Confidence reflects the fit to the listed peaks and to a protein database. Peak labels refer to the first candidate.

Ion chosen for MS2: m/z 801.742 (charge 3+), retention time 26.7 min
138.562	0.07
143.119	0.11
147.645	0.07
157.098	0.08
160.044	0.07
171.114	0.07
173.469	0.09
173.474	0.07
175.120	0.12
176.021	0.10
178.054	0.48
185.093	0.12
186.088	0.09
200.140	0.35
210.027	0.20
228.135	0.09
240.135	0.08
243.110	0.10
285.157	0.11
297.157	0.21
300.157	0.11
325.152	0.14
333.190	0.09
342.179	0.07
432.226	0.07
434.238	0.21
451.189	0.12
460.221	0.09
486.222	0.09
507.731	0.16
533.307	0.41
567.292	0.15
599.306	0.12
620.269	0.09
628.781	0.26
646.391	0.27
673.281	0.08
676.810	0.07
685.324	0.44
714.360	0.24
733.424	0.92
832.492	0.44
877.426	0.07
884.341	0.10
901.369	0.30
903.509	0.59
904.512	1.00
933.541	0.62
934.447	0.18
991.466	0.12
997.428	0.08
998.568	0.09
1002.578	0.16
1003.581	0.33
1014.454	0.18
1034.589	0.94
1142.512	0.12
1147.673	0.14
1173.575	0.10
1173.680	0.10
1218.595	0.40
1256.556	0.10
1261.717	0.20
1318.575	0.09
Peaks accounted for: y1 +R at 175.12, y3 +SA at 333.19, y4 +T at 434.24, y5 +V at 533.31, y6 +I at 646.39, y7 +S at 733.42, y8 +V at 832.49, y9 +T at 933.54, y10 +T at 1034.59, y11 +L at 1147.67, y12 +N at 1261.72, b2 +SP at 185.09, b7 at 673.28, b9 +NN at 901.37, b10 +L at 1014.45, b11 +Q at 1142.51, b12 +N at 1256.56, b4-H2O at 325.15, b9-NH3 at 884.34, b10-NH3 at 997.43, a2 at 157.10, NL-CO internal at 200.14, NL internal at 228.14, QN internal at 243.11, NNL internal at 342.18
Ranking:
  SPSASNENNLQNLTTVSIVTSAR | 0.99
Formula: C98H167N31O39
Monoisotopic mass: 2402.2037 Da
Cleavages seen: 15 of 22
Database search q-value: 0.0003
Precursor neutral mass: 2402.204 Da

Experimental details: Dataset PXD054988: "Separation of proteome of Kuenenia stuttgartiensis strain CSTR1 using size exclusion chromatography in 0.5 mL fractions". In terms of species, the sample is from Candidatus Kuenenia stuttgartensis. Sample conditions: run type: fraction series; strain: CSTR1; material: cell extract; extract: size exclusion fraction F4 (0.5 mL); fraction: F4. The proteins were cleaved with trypsin. Instrument: Orbitrap Fusion, HCD.